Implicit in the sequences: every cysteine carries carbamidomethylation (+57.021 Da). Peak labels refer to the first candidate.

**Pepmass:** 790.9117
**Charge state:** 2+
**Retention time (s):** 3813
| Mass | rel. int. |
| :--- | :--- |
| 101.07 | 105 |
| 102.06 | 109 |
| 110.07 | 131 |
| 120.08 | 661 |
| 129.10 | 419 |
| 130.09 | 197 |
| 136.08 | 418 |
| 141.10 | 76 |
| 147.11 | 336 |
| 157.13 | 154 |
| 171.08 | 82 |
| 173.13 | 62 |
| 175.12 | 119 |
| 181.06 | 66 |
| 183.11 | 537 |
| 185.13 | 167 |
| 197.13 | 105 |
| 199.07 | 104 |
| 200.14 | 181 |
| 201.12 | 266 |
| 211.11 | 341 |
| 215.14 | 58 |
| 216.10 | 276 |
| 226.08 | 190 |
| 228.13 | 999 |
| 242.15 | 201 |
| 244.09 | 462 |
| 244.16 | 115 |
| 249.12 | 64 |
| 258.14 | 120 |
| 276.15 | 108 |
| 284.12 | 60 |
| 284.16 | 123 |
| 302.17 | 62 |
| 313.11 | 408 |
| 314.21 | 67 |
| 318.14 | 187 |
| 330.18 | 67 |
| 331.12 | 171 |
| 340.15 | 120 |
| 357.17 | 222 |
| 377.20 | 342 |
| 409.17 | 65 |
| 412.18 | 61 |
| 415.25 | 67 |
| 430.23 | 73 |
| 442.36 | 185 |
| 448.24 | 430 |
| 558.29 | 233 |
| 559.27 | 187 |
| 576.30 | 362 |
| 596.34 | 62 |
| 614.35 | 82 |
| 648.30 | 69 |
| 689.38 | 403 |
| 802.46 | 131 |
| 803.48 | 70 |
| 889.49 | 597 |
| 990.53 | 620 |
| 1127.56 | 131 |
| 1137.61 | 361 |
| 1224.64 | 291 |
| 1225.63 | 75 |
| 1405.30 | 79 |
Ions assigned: 101.07 = immonium Q, 102.06 = immonium E, 120.08 = immonium F, 129.10 = y1-18, 130.09 = y1-17, 147.11 = y1, 173.13 = int SL-28, 183.11 = int SL-18, 200.14 = a2, 201.12 = int SL, 211.11 = b2-17, 216.10 = int NE-28, 226.08 = int NE-18, 228.13 = b2, 242.15 = int LQ, 244.09 = int NE, 249.12 = int FT, 258.14 = y2-18, 276.15 = y2, 284.16 = int TSL-18, 302.17 = int TSL, 313.11 = int NES-18, 314.21 = int SLL, 331.12 = int NES, 340.15 = b3-17, 357.17 = b3, 377.20 = y3, 415.25 = int TSLL, 430.23 = y4-18, 448.24 = y4, 558.29 = y5-18, 559.27 = y5-17, 576.30 = y5, 689.38 = y6, 802.46 = y7, 889.49 = y8, 990.53 = y9, 1137.61 = y10, 1224.64 = y11
Leading candidate: INESFTSLLQATEK, 99%
Formula: C69H113N17O25
Backbone bonds with an ion: 12 of 13
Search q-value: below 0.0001
From protein: Methyl-accepting transducer domain-containing protein (HMPREF9195_01904, A0AA87TEG9)
Protein positions: 696-709
Order taken from the database: I1-N2

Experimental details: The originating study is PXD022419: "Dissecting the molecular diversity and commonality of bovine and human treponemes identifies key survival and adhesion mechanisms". Sample conditions: material: cell pellet. The peptides come from proteins digested with trypsin. Which instrument? Q Exactive.